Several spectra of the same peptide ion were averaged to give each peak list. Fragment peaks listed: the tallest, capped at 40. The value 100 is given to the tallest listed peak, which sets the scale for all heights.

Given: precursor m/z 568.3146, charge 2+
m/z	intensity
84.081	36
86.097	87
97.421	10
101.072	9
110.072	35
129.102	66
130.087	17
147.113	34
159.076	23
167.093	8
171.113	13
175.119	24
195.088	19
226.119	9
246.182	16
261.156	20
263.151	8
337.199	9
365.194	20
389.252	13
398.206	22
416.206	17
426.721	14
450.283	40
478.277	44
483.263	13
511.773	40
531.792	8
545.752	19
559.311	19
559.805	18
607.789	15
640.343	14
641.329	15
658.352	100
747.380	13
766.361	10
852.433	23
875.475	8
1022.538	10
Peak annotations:
84.081,imm(K-17)
86.097,imm(L/I)
110.072,imm(H)
129.102,y1-18
130.087,y1-17
147.113,y1
167.093,GH-28 internal
171.113,b2
195.088,GH internal
261.156,y2
365.194,GIGH internal
389.252,y3
398.206,y7(2+)
426.721,y8(2+)
450.283,a5
478.277,b5
483.263,y9(2+)
511.773,y10(2+)
559.311,p-18(2+)
559.805,p-17(2+)
640.343,y6-18
641.329,y6-17
658.352,y6
747.380,b8
852.433,y8
875.475,b9
1022.538,y10
Candidate: IGIGHPGDKNK, 99%
Mods: none | Formula: C49H82N16O15 | Monoisotopic mass: 1134.6146 Da | Explained intensity: 81% | Bonds covered: 8 of 10 | Source protein: Peptidyl-tRNA hydrolase (pth, P0A7D1) | Residues the ladder does not order: P6-D8

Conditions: Species sampled: Escherichia coli. Note that fragmentation was by HCD.